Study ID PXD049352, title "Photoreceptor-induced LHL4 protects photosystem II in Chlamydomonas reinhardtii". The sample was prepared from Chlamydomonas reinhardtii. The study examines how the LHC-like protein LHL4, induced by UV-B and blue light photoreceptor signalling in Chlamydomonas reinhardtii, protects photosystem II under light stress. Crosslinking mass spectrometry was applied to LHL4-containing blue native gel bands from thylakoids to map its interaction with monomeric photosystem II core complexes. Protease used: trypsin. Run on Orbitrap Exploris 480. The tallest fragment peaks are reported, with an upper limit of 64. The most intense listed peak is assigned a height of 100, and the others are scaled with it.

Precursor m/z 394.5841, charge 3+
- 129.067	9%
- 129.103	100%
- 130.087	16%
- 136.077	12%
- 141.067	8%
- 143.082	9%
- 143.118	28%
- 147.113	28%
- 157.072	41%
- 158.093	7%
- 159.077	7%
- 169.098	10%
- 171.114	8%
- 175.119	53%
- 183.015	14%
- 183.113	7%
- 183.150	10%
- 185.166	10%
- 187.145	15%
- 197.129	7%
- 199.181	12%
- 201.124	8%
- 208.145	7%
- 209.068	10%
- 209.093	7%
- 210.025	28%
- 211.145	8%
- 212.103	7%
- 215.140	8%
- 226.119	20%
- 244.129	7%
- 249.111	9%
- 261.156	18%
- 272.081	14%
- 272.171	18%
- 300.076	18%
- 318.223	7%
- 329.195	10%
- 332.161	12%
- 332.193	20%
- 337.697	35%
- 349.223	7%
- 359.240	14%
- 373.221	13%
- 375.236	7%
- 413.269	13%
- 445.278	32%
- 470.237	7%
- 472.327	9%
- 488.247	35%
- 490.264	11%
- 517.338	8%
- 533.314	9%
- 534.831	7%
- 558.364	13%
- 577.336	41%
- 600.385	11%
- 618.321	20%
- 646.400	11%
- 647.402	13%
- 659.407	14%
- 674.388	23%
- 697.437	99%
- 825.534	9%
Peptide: LDKKPGAIALR (prob. 0.99)
Chemical formula: C53H96N16O14
Monoisotopic mass: 1180.7292 Da
Error: +1.1 ppm
Matched intensity: 23%
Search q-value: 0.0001
Species: Chlamydomonas reinhardtii
Precursor neutral mass: 1180.730 Da
Residues the ladder does not order: D2-K3, G6-A7, A9-L10
Annotated peaks:
- 129.067	9% [n/a]
- 129.103	100% [n/a]
- 130.087	16% [n/a]
- 136.077	12% [n/a]
- 141.067	8% [n/a]
- 143.082	9% [n/a]
- 143.118	28% [n/a]
- 147.113	28% [n/a]
- 157.072	41% [n/a]
- 158.093	7% [y1-NH3]
- 159.077	7% [n/a]
- 169.098	10% [n/a]
- 171.114	8% [n/a]
- 175.119	53% [y1]
- 183.015	14% [n/a]
- 183.113	7% [n/a]
- 183.150	10% [n/a]
- 185.166	10% [n/a]
- 187.145	15% [n/a]
- 197.129	7% [n/a]
- 199.181	12% [n/a]
- 201.124	8% [a2]
- 208.145	7% [n/a]
- 209.068	10% [n/a]
- 209.093	7% [n/a]
- 210.025	28% [n/a]
- 211.145	8% [n/a]
- 212.103	7% [n/a]
- 215.140	8% [n/a]
- 226.119	20% [internal PGA]
- 244.129	7% [n/a]
- 249.111	9% [n/a]
- 261.156	18% [n/a]
- 272.081	14% [n/a]
- 272.171	18% [n/a]
- 300.076	18% [n/a]
- 318.223	7% [n/a]
- 329.195	10% [n/a]
- 332.161	12% [n/a]
- 332.193	20% [n/a]
- 337.697	35% [n/a]
- 349.223	7% [y7²⁺]
- 359.240	14% [y3]
- 373.221	13% [n/a]
- 375.236	7% [n/a]
- 413.269	13% [y8²⁺]
- 445.278	32% [n/a]
- 470.237	7% [n/a]
- 472.327	9% [y4]
- 488.247	35% [n/a]
- 490.264	11% [n/a]
- 517.338	8% [n/a]
- 533.314	9% [n/a]
- 534.831	7% [y10²⁺]
- 558.364	13% [n/a]
- 577.336	41% [n/a]
- 600.385	11% [y6]
- 618.321	20% [n/a]
- 646.400	11% [n/a]
- 647.402	13% [n/a]
- 659.407	14% [n/a]
- 674.388	23% [n/a]
- 697.437	99% [y7]
- 825.534	9% [y8]